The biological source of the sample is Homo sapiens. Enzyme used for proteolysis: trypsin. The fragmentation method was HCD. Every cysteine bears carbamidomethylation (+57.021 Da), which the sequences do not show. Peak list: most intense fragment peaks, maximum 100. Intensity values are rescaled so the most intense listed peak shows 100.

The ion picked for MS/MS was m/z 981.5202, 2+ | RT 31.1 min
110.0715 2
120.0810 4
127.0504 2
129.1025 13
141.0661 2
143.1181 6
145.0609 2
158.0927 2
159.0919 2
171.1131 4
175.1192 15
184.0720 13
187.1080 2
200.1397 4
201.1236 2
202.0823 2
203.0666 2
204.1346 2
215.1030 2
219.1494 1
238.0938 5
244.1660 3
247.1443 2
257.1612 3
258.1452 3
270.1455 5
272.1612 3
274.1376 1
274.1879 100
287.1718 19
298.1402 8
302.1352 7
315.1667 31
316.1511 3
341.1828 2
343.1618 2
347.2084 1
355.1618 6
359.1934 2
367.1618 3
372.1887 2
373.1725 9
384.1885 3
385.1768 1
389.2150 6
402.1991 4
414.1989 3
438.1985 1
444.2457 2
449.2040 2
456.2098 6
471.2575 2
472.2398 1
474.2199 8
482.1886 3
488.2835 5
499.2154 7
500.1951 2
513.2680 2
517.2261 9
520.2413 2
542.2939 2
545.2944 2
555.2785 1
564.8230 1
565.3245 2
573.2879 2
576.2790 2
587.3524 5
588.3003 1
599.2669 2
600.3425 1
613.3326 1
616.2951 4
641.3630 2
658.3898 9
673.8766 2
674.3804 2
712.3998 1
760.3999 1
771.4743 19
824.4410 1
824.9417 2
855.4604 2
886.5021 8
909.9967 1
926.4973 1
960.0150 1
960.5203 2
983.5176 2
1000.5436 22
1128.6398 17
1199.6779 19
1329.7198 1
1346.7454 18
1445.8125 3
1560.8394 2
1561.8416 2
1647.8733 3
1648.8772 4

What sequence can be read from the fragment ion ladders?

With a charge of 2+, the precursor at m/z 981.5202 amounts to 1961.026 Da as a neutral molecule.

In the y series, reading runs from the C-terminus and begins at water plus a proton (19.018):
y1 175.1192: +156.1014 = R
y2 274.1879: +99.0687 = V
y3 389.2150: +115.0271 = D
y4 488.2835: +99.0685 = V
y5 587.3524: +99.0689 = V
y6 658.3898: +71.0374 = A
y7 771.4743: +113.0845 = L/I
y8 886.5021: +115.0278 = D
y9 1000.5436: +114.0415 = N
y10 1128.6398: +128.0962 = K
y11 1199.6779: +71.0381 = A
y12 1346.7454: +147.0675 = F
y13 1445.8125: +99.0671 = V
y14 1560.8394: +115.0269 = D
y15 1647.8733: +87.0339 = S
From the last y ion up to MH+: 314.16 = tentatively K + W, order unknown

b series, read from the N-terminus, beginning at a proton (1.007):
b? 145.0609: +144.0536 = tentatively G + S, order unknown
b? 202.0823: +57.0214 = G
b? 315.1667: +113.0844 = L/I
b? 402.1991: +87.0324 = S
b? 517.2261: +115.0270 = D
b? 616.2951: +99.0690 = V

Sequence with mass gaps: {144.0536}GLSDVFAKNDLAVVDVR. Each L may be isoleucine.

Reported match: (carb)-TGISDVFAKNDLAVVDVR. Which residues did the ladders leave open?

144.0536: (carb)-T, 144.053 by calculation
Peptide mass: 1961.022 Da (calculated).

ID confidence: secure
Ion assignments: 120.0810: imm(F); 143.1181: int. GI-CO; 145.0609: b1; 158.0927: y1-NH3; 171.1131: int. GI; 175.1192: y1; 184.0720: b2-H2O; 187.1080: int. DV-CO; 200.1397: int. AK; 201.1236: int. IS; 202.0823: b2; 203.0666: int. SD; 215.1030: int. DV; 219.1494: int. VF-CO; 247.1443: int. VF; 257.1612: y2-NH3; 258.1452: int. GIS; 274.1879: y2; 287.1718: a3; 298.1402: int. ISD-H2O; 302.1352: int. SDV; 315.1667: b3; 316.1511: int. ISD; 343.1618: int. NDL; 347.2084: int. FAK; 372.1887: y3-NH3; 373.1725: int. GISD; 384.1885: b4-H2O; 389.2150: y3; 402.1991: b4; 414.1989: int. NDLA; 449.2040: int. SDVF; 471.2575: y4-NH3; 488.2835: y4; 499.2154: b5-H2O; 517.2261: b5; 564.8230: y10++; 565.3245: y10++ M+1; 587.3524: y5; 588.3003: a6; 600.3425: y11++; 616.2951: b6; 641.3630: y6-NH3; 658.3898: y6; 673.8766: y12++; 674.3804: y12++ M+1; 771.4743: y7; 824.4410: y15++; 824.9417: y15++ M+1; 886.5021: y8; 983.5176: y9-NH3; 1000.5436: y9; 1128.6398: y10; 1199.6779: y11; 1329.7198: y12-NH3; 1346.7454: y12; 1445.8125: y13; 1560.8394: y14; 1561.8416: y14 M+1; 1647.8733: y15; 1648.8772: y15 M+1